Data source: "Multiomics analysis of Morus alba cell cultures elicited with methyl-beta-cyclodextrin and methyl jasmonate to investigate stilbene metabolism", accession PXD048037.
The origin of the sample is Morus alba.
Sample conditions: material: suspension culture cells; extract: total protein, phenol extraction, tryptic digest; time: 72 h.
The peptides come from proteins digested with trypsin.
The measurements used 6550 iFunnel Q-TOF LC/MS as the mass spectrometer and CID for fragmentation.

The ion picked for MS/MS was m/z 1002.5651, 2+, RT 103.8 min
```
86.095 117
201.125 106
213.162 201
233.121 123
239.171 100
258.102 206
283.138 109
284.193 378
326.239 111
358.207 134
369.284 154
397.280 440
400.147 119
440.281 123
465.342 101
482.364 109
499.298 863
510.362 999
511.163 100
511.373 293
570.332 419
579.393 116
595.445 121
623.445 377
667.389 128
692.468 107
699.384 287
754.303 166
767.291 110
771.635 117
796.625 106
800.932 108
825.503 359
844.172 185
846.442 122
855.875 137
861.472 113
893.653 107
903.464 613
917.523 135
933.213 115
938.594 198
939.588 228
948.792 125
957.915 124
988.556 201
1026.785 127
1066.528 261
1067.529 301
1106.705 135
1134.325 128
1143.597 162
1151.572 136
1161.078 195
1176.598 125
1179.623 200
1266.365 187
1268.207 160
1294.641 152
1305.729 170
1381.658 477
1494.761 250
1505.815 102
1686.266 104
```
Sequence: LAVLLISDIYGFEAPNLR
Confidence: confident, 99%
Modified residues: none
Chemical formula: C94H150N22O26
Calculated monoisotopic mass: 2003.1092 Da
Residues whose order the peaks leave open: L1-V3, P15-R18
Matched peaks: L/I immonium (86.095), int. APN (283.138), b3 (284.193), int. VLL (326.239), a4 (369.284), b4 (397.280), a5 (482.364), y4 (499.298), b5 (510.362), y5 (570.332), b6 (623.445), b7-H2O (692.468), y6 (699.384), b8 (825.503), y7 (846.442), y8 (903.464), b9 (938.594), y9 (1066.528), y9 M+1 (1067.529), y10 (1179.623), y11 (1294.641), b12 (1305.729), y12 (1381.658), y13 (1494.761), b14 (1505.815)